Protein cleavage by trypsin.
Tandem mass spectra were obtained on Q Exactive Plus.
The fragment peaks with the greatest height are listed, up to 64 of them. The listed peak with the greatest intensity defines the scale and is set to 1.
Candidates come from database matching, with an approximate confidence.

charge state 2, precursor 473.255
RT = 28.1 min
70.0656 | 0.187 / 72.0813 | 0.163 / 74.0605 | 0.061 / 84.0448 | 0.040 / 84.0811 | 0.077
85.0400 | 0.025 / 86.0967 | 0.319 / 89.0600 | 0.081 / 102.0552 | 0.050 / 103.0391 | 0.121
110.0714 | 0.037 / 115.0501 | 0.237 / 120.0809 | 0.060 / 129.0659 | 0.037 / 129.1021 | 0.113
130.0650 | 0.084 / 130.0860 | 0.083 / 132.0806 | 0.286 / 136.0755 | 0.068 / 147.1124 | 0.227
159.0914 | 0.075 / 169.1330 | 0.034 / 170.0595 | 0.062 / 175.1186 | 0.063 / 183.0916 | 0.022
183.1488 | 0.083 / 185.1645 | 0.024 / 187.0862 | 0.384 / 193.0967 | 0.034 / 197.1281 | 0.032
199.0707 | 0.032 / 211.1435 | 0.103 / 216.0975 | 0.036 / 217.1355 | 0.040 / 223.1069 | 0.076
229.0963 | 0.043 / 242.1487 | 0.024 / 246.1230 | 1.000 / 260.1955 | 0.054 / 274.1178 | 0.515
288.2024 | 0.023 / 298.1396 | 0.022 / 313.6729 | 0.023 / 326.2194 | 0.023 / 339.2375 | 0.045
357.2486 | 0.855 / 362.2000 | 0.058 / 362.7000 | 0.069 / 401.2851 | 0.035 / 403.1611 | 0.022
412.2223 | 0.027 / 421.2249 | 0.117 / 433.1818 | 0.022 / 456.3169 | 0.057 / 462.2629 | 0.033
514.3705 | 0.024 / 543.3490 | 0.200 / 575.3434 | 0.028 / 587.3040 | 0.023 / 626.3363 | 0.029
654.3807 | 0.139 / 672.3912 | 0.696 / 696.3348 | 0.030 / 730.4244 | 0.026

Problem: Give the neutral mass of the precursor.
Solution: Result 944.495 Da; calc: (m/z − 1.00728) × 2.

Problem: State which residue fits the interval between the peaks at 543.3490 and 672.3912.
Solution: Taking the difference yields 129.0422, in agreement with glutamate (E), residue mass 129.0426.

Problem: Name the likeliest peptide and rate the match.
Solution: SWESVPLK, 99%

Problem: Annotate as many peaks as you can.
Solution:
imm(P): 70.07
imm(V): 72.08
imm(E-H2O): 84.04
imm(K-NH3): 84.08
imm(L/I): 86.10
imm(E): 102.06
y1-H2O: 129.10
y1-NH3: 130.09
y1: 147.11
imm(W): 159.09
int. VP-CO: 169.13
int. PL-CO: 183.15
int. VP: 197.13
int. PL: 211.14
a2: 246.12
y2: 260.20
b2: 274.12
y3-H2O: 339.24
y3: 357.25
b3: 403.16
y7-NH3++: 421.22
y4: 456.32
y5: 543.35
y6-H2O: 654.38
y6: 672.39